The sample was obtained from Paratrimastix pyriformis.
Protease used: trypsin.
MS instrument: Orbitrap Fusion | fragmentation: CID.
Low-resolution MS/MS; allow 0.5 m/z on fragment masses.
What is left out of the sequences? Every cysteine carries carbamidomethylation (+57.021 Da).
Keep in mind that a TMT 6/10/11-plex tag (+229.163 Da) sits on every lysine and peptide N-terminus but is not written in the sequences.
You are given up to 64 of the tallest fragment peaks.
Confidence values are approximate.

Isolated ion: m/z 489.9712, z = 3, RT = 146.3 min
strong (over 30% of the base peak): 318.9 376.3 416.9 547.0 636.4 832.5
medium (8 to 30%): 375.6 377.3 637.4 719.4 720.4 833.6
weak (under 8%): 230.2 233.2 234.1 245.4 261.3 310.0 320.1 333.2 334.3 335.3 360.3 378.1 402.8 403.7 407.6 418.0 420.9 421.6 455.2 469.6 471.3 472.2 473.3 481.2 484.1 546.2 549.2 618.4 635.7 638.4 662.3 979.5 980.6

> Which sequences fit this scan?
{"FGDIGIFLK": "99%"}

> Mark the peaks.
y2++ 245.4 | y3++ 318.9 | b5++ 360.3 | y4++ 375.6 | y1 376.3 | b6++ 416.9 | y2-NH3 472.2 | y2-NH3 iso1 473.3 | b7-H2O++ 481.2 | precursor-H2O+++ 484.1 | b8++ 547.0 | b3 549.2 | y3 636.4 | y3 iso1 637.4 | b4 662.3 | b5 719.4 | b5 iso1 720.4 | b6 832.5 | b6 iso1 833.6 | b7 979.5 | b7 iso1 980.6

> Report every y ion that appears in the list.
y1, y2, y3 and y4.